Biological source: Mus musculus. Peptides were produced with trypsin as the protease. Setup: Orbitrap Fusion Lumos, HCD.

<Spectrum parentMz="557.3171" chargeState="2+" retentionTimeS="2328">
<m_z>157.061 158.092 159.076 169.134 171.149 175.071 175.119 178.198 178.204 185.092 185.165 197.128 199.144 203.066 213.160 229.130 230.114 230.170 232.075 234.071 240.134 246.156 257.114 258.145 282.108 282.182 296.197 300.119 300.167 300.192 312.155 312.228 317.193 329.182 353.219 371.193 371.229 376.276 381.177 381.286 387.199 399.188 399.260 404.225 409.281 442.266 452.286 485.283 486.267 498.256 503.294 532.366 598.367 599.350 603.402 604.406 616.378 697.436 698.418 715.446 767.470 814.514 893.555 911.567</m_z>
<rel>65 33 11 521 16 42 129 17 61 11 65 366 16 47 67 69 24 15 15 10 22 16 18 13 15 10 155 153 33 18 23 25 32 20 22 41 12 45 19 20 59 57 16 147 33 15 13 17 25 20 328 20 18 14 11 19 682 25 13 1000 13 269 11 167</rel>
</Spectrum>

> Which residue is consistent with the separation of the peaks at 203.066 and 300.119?
The distance between the peaks is 97.053, which fits the residue mass of proline (P), 97.053.

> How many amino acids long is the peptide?
11 residues in total.

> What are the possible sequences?
  SDPVVIVSAAR (0.99)

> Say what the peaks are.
{"158.09": "y1-NH3", "159.08": "internal-SA", "169.13": "internal-PV-CO", "171.15": "internal-VV-CO", "175.07": "a2", "175.12": "y1", "185.17": "internal-VI-CO", "197.13": "internal-PV", "199.14": "internal-VV", "203.07": "b2", "213.16": "internal-VI", "229.13": "y2-NH3", "230.11": "internal-SAA", "240.13": "internal-VSA-H2O", "246.16": "y2", "258.15": "internal-VSA", "282.11": "b3-H2O", "282.18": "internal-IVS-H2O", "296.20": "internal-PVV", "300.12": "b3", "300.17": "y3-NH3", "300.19": "internal-IVS", "312.16": "internal-DPV", "312.23": "internal-VVI", "317.19": "y3", "329.18": "internal-VSAA", "371.19": "a4", "371.23": "internal-IVSA", "381.18": "b4-H2O", "387.20": "y4-NH3", "399.19": "b4", "399.26": "internal-VIVS", "404.23": "y4", "409.28": "internal-PVVI", "485.28": "y5-H2O", "486.27": "y5-NH3", "498.26": "b5", "503.29": "y5", "598.37": "y6-H2O", "599.35": "y6-NH3", "616.38": "y6", "697.44": "y7-H2O", "698.42": "y7-NH3", "715.45": "y7", "814.51": "y8", "893.56": "y9-H2O", "911.57": "y9"}